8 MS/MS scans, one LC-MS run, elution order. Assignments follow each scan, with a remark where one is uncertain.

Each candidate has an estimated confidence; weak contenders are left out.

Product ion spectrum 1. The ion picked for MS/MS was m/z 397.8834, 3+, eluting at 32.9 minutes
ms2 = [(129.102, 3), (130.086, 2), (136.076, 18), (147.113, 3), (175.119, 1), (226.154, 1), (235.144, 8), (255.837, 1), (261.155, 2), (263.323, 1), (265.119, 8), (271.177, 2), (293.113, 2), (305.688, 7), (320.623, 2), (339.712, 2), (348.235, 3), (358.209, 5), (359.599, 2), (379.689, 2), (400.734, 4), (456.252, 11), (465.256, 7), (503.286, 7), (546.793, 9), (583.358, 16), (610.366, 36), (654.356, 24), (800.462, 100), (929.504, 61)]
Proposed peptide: VYEGERPLTK
Est. probability: 85%
Competing matches: n/a
Modified residues: none
Monoisotopic mass: 1190.6295 Da
Intensity explained: 65%
Bond coverage: 3 of 9
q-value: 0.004
Residues the ladder does not order: V1-Y2, G4-T9
Peak assignments:
| m/z | ion |
|---|---|
| 129.102 | y1-H2O |
| 130.086 | y1-NH3 |
| 136.076 | immonium Y |
| 147.113 | y1 |
| 235.144 | a2 |
| 265.119 | int(YE-CO) |
| 293.113 | int(YE) |
| 400.734 | y7^2+ |
| 456.252 | y8-H2O^2+ |
| 465.256 | y8^2+ |
| 800.462 | y7 |
| 929.504 | y8 |

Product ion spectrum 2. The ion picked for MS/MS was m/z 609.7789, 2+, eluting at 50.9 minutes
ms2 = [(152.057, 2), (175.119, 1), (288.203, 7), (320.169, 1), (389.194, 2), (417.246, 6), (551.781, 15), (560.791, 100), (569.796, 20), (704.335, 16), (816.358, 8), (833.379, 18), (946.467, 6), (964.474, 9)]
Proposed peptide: RYS(+79.97)SLDELR
Est. probability: 65%
Competing matches: RYSS(+79.97)LDELR, 30%
Peak assignments (first sequence):
| m/z | ion |
|---|---|
| 175.119 | y1 |
| 288.203 | y2 |
| 320.169 | b2 |
| 389.194 | b3-H3PO4 |
| 417.246 | y3 |
| 560.791 | precursor-H3PO4^2+ |
| 704.335 | b6-H3PO4 |
| 833.379 | b7-H3PO4 |
| 946.467 | b8-H3PO4 |
| 964.474 | y8-H3PO4 |

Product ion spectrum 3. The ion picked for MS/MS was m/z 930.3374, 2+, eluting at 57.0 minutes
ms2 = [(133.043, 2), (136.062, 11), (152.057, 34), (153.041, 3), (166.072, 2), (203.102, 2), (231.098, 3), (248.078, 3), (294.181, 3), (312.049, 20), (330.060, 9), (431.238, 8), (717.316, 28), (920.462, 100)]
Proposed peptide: TEC(+57.02)GS(+79.97)TGS(+79.97)PASSFHFK
Est. probability: 55%
Competing matches: TEC(+57.02)GST(+79.97)GS(+79.97)PASSFHFK, 25%
Peak assignments (first sequence):
| m/z | ion |
|---|---|
| 133.043 | immonium C(cam) |
| 203.102 | a2 |
| 231.098 | b2 |
| 294.181 | y2 |
| 431.238 | y3 |
| 920.462 | y8 |

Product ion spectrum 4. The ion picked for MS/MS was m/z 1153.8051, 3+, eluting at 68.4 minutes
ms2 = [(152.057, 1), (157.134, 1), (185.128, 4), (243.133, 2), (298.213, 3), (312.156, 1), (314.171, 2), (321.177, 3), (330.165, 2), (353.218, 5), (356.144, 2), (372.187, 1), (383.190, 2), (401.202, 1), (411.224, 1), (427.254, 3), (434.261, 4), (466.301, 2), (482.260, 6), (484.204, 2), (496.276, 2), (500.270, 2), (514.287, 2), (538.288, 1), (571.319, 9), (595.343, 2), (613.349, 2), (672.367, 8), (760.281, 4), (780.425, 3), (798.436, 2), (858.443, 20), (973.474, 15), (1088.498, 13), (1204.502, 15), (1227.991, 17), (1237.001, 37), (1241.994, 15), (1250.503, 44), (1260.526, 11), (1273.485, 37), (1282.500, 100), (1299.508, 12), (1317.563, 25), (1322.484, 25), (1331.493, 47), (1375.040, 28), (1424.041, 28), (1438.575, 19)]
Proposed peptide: IALESVGQPEEQM(+15.99)ES(+79.97)GNC(+57.02)SGGDDDWTHLSSK
Est. probability: 50%
Competing matches: IALESVGQPEEQM(+15.99)ESGNC(+57.02)S(+79.97)GGDDDWTHLSSK, 50%
Peak assignments (first sequence):
| m/z | ion |
|---|---|
| 157.134 | a2 |
| 185.128 | b2 |
| 243.133 | int(LE) |
| 298.213 | b3 |
| 312.156 | int(LES-H2O) |
| 314.171 | int(ALE) |
| 321.177 | y3 |
| 330.165 | int(LES) |
| 356.144 | int(PEE) |
| 372.187 | int(SVGQ) |
| 401.202 | int(ALES) |
| 427.254 | b4 |
| 434.261 | y4 |
| 484.204 | int(QPEE) |
| 496.276 | b5-H2O |
| 514.287 | b5 |
| 571.319 | y5 |
| 595.343 | b6-H2O |
| 613.349 | b6 |
| 672.367 | y6 |
| 760.281 | int(PEEQM(+15.99)E) |
| 780.425 | b8-H2O |
| 798.436 | b8 |
| 858.443 | y7 |
| 973.474 | y8 |
| 1088.498 | y9 |
| 1282.500 | y23-H3PO4^2+ |
| 1317.563 | y12 |
| 1322.484 | y23-H2O^2+ |
| 1331.493 | y23^2+ |
| 1375.040 | y25-H3PO4^2+ |
| 1424.041 | y25^2+ |

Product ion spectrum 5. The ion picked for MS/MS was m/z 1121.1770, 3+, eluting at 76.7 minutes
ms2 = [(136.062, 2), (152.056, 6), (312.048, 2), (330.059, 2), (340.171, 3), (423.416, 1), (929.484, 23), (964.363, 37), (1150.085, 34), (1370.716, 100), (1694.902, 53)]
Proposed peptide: no confident match

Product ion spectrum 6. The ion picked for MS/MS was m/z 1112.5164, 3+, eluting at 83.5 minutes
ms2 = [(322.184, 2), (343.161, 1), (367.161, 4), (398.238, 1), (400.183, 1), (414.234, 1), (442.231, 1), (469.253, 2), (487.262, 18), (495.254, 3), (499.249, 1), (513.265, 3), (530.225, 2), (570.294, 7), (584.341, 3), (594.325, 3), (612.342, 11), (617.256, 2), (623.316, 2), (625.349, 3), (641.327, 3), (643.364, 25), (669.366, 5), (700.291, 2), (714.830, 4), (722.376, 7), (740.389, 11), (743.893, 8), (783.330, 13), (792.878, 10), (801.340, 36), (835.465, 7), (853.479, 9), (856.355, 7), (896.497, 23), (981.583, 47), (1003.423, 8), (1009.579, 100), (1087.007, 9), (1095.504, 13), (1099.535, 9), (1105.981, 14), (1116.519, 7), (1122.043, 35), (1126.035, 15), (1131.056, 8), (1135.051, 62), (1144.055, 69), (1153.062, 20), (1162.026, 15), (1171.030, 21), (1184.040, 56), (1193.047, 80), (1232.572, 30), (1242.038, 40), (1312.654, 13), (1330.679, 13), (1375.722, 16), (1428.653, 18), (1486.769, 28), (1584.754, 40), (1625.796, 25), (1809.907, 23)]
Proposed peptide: RVALGDGVQLPPGDYS(+79.97)TTPGGTLFSTT(+79.97)PGGTR
Est. probability: 30%
Competing matches: RVALGDGVQLPPGDYSTT(+79.97)PGGTLFSTT(+79.97)PGGTR, 25%; RVALGDGVQLPPGDYST(+79.97)TPGGTLFSTT(+79.97)PGGTR, 10%; RVALGDGVQLPPGDYS(+79.97)TTPGGTLFS(+79.97)TTPGGTR, 5%
Peak assignments (first sequence):
| m/z | ion |
|---|---|
| 343.161 | int(LGDG) |
| 367.161 | int(PPGD) |
| 398.238 | int(GVQL) |
| 400.183 | int(DGVQ) |
| 469.253 | y5-H2O |
| 487.262 | y5 |
| 530.225 | int(PPGDY) |
| 570.294 | y6-H3PO4 |
| 612.342 | b6 |
| 669.366 | b7 |
| 714.830 | y14^2+ |
| 856.355 | y8 |
| 896.497 | b9 |
| 981.583 | a10 |
| 1003.423 | y9 |
| 1009.579 | b10 |
| 1330.679 | y14-H3PO4 |
| 1375.722 | b14 |
| 1428.653 | y14 |
| 1809.907 | b18-H3PO4 |

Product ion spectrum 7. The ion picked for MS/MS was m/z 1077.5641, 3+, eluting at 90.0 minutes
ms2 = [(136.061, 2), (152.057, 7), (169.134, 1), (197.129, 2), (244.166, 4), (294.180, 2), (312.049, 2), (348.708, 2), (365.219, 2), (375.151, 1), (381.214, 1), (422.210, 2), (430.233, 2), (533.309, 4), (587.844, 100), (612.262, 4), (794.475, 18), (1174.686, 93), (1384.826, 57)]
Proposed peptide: SADTPSAPS(+79.97)PPPTPAPVPVPLPPSVPAPVSVPK
Est. probability: 30%
Competing matches: SADTPSAPSPPPT(+79.97)PAPVPVPLPPSVPAPVSVPK, 20%; SADTPS(+79.97)APSPPPTPAPVPVPLPPSVPAPVSVPK, 5%
Peak assignments (first sequence):
| m/z | ion |
|---|---|
| 169.134 | int(PV-CO) |
| 197.129 | int(PV) |
| 244.166 | y2 |
| 294.180 | int(PVP) |
| 365.219 | int(PAPV) |
| 375.151 | b4 |
| 381.214 | int(PPSV) |
| 587.844 | y12^2+ |
| 612.262 | b7-H2O |
| 794.475 | y8 |
| 1174.686 | y12 |
| 1384.826 | y14 |

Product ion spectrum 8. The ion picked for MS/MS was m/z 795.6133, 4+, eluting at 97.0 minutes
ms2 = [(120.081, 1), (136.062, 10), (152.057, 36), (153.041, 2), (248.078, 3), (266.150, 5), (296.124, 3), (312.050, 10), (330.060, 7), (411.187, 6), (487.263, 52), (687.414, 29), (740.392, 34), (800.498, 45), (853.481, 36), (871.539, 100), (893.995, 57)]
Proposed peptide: VALGDGVQLPPGDYSTT(+79.97)PGGTLFSTT(+79.97)PGGTR
Est. probability: 15%
Competing matches: VALGDGVQLPPGDYSTTPGGTLFS(+79.97)TT(+79.97)PGGTR, 5%; VALGDGVQLPPGDYSTT(+79.97)PGGTLFS(+79.97)TTPGGTR, 5%; VALGDGVQLPPGDYS(+79.97)TTPGGTLFSTT(+79.97)PGGTR, 5%
Peak assignments (first sequence):
| m/z | ion |
|---|---|
| 120.081 | immonium F |
| 487.263 | y5 |
| 740.392 | b8 |
| 853.481 | b9 |

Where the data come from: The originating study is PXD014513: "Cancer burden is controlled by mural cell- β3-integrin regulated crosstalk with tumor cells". Species sampled: Mus musculus. Lysis in 8 M urea, dilution to 2 M with HEPES, trypsin digestion, Oasis-HLB desalting, TiO2 phosphopeptide enrichment; LC-MS/MS on Q Exactive Plus. Experimental condition: extract: TiO2 phosphopeptide enrichment. Proteolysis: trypsin. The experiment used Q Exactive Plus as its mass spectrometer.